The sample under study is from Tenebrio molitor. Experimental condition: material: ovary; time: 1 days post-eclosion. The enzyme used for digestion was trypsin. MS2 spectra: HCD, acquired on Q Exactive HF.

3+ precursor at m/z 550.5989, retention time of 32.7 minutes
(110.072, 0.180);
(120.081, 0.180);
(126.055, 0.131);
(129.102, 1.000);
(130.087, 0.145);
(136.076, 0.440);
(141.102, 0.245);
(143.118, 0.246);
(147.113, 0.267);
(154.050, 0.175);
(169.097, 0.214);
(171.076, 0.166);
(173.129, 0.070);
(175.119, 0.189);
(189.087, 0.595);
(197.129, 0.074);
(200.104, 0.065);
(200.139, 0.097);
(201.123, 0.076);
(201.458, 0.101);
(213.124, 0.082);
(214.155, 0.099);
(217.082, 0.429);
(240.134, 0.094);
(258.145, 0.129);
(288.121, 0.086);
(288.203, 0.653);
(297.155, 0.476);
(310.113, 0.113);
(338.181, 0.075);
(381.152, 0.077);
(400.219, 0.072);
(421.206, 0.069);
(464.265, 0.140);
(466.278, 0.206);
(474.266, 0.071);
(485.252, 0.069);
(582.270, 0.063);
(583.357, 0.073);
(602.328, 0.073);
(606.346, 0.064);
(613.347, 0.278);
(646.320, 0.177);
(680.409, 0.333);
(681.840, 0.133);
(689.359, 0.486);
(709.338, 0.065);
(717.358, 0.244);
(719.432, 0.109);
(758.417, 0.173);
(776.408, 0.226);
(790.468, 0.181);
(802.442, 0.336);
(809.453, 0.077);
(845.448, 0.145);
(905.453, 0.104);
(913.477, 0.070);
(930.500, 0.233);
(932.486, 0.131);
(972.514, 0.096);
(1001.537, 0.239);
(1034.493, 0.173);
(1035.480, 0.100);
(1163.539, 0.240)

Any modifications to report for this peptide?
No, nothing to report.

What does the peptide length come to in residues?
It contains 13 residues.

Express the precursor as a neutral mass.
Mass (neutral) 1648.775 Da, computed as (m/z − 1.00728) × 3.

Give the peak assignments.
y1: 147.113
y3: 466.278
y4: 613.347
y5: 776.408
y6: 905.453
y7: 1034.493
y8: 1163.539
y8^2: 582.270
y9^2: 646.320
y10^2: 681.840
y11^2: 717.358
b2: 217.082
b3: 288.121
y1-18: 129.102
y1-17: 130.087
a2: 189.087
internal-EAAK: 400.219
immonium F: 120.081
immonium Y: 136.076

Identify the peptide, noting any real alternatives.
SEAAKEEEYFYRK
Assignment confidence: 99%

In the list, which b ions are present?
b2 and b3.